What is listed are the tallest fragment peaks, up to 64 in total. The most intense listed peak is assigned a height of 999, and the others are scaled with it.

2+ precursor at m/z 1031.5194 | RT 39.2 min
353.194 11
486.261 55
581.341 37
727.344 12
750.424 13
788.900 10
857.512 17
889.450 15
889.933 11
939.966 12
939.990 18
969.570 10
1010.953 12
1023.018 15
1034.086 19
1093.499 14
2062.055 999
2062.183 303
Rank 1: ALTAELKELDSSNSDAIER
Match probability: 60%
Measured neutral mass: 2061.024 Da
Annotated peaks: [(486.26, "b5"), (581.34, "b6-H2O"), (1023.02, "p-NH3^2+"), (788.90, "y14^2+"), (969.57, "b9")]

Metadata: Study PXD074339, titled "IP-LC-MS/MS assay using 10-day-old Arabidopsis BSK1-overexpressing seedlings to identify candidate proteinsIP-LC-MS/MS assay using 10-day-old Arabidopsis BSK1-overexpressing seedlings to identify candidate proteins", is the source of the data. Taxon: Arabidopsis thaliana. Sample conditions: material: seedlings; time: 10 days; extract: anti-GFP immunoprecipitation. The digest was prepared with trypsin. These are CID spectra acquired on timsTOF Pro.